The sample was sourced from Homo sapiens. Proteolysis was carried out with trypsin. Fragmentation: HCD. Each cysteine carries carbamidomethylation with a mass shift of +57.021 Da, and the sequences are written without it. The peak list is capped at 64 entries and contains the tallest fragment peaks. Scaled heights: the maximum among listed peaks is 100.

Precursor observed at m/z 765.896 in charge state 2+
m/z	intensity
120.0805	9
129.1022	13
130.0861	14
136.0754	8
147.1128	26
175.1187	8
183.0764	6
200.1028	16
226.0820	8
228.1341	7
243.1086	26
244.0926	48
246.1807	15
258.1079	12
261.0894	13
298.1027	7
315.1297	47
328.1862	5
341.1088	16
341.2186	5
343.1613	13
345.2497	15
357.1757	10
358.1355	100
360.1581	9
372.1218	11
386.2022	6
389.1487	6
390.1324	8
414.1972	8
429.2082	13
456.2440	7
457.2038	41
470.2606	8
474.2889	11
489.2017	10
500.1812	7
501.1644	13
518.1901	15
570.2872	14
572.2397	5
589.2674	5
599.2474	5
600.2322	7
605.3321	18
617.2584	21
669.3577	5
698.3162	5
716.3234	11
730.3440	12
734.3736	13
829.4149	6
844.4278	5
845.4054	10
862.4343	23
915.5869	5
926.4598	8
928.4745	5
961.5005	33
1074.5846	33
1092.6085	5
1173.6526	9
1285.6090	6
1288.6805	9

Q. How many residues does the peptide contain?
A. 13 amino acid residues.

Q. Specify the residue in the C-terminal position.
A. Lysine, written K.

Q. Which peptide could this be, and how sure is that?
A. [Carbamyl]-AQDVLVQEMEVVK, 0.99

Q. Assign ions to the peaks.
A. 129.1022 -> y1-H2O; 130.0861 -> y1-NH3; 147.1128 -> y1; 226.0820 -> b2-NH3; 228.1341 -> int. VQ; 243.1086 -> b2; 244.0926 -> int. QD; 246.1807 -> y2; 258.1079 -> int. QE; 261.0894 -> int. EM; 328.1862 -> int. DVL; 341.1088 -> b3-NH3; 341.2186 -> int. LVQ; 343.1613 -> int. QDV; 345.2497 -> y3; 357.1757 -> int. VQE; 358.1355 -> b3; 360.1581 -> int. MEV; 372.1218 -> int. EME-H2O; 389.1487 -> int. QEM; 390.1324 -> int. EME; 429.2082 -> a4; 456.2440 -> int. QDVL; 457.2038 -> b4; 470.2606 -> int. LVQE; 474.2889 -> y4; 489.2017 -> int. EMEV; 518.1901 -> int. QEME; 570.2872 -> b5; 605.3321 -> y5; 669.3577 -> b6; 734.3736 -> y6; 844.4278 -> y7-H2O; 845.4054 -> y7-NH3; 862.4343 -> y7; 926.4598 -> b8; 961.5005 -> y8; 1074.5846 -> y9; 1173.6526 -> y10; 1285.6090 -> b11; 1288.6805 -> y11

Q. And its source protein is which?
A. Cell division cycle 5-like protein (CDC5L, Q99459), residues 632 to 644.

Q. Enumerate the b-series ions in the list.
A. b2, b3, b4, b5, b6, b8 and b11.

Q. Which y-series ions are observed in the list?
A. y1, y2, y3, y4, y5, y6, y7, y8, y9, y10 and y11.

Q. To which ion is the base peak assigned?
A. Ion: b3. m/z: 358.1355. Corresponds to the first 3 residues (AQD), charge 1+.